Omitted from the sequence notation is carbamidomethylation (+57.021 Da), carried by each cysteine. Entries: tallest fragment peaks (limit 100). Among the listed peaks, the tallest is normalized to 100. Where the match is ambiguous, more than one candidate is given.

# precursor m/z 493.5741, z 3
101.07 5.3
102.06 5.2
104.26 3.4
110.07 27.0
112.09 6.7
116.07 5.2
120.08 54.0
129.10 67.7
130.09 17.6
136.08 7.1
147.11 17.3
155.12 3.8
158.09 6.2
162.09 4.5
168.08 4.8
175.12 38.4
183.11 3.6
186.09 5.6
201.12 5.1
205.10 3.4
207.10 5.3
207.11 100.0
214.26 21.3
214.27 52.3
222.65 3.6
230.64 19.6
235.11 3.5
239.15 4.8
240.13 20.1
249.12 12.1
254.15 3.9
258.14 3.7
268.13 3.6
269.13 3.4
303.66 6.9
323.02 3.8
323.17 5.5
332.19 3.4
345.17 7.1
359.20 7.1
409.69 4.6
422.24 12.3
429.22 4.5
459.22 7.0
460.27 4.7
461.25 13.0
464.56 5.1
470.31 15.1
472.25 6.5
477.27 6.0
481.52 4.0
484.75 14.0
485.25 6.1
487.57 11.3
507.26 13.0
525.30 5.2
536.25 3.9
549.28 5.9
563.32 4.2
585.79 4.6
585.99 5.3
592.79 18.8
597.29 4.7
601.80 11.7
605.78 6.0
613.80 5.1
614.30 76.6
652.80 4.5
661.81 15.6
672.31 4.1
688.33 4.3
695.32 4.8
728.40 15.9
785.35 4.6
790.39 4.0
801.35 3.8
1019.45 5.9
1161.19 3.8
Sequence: SFGNRVENDRER
Confidence: secure
Chemical formula: C59H95N23O22
Monoisotopic mass: 1477.7022 Da
Share of listed intensity explained: 41%
Bond coverage: 7 of 11
Species: Homo sapiens
Neutral mass: 1477.700 Da
Stretches of unproven order: G3-R5, N8-D9, R10-E11
Peak identities: 207.11 a2, 614.30 y10-NH3²⁺, 120.08 F immonium, 175.12 y1, 230.64 y3²⁺, 487.57 p-H2O³⁺, 345.17 y5²⁺, 459.22 y7²⁺, 112.09 R-NH3 immonium, 158.09 y1-NH3, 1019.45 b9, 102.06 E immonium, 464.56 y11³⁺, 613.80 y10-H2O²⁺, 460.27 y3, 409.69 y6²⁺, 585.79 y9-NH3²⁺, 652.80 b11²⁺, 672.31 y5-NH3, 790.39 b7, 801.35 y6-NH3, 235.11 b2

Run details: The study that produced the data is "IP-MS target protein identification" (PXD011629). Digestion was done with trypsin. Note that fragmentation was by HCD.